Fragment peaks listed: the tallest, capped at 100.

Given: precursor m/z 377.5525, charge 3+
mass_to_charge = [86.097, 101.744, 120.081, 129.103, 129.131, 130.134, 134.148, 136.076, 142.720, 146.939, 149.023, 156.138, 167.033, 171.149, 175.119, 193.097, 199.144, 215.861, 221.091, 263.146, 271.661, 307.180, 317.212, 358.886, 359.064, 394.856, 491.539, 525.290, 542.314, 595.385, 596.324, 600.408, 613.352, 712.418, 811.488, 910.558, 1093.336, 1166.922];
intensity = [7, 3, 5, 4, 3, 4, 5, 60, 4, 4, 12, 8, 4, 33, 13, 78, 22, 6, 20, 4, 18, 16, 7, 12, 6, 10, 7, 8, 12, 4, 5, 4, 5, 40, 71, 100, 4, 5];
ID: GYVVVAPNRR - secure
Modifications: none
Chemical formula: C50H83N17O13
Precursor error: +0.0 ppm
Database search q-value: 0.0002
Precursor neutral mass: 1129.636 Da
Fragment annotation:
y8 910.558
a2 193.097
y7 811.488
immonium Y 136.076
y6 712.418
internal-VV-CO 171.149
internal-VV 199.144
b2 221.091
y4++ 271.661
y5++ 307.180
y1 175.119
y4 542.314
y4-NH3 525.290
y5 613.352
y5-NH3 596.324
y4-NH3++ 263.146

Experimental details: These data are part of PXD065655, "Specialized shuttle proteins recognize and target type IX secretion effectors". In terms of species, the sample is from Flavobacterium johnsoniae. Recorded for this sample: strain: CJ1827 (streptomycin-resistant derivative of ATCC 17061); material: cell lysate; medium: Casitone Yeast Extract (CYE); extract: anti-GFP co-immunoprecipitation after DSSO cross-linking. The sample was digested using trypsin. Tandem mass spectra were obtained on Q Exactive Plus. Fragment peaks have been charge-reduced to 1+ wherever their charge could be determined.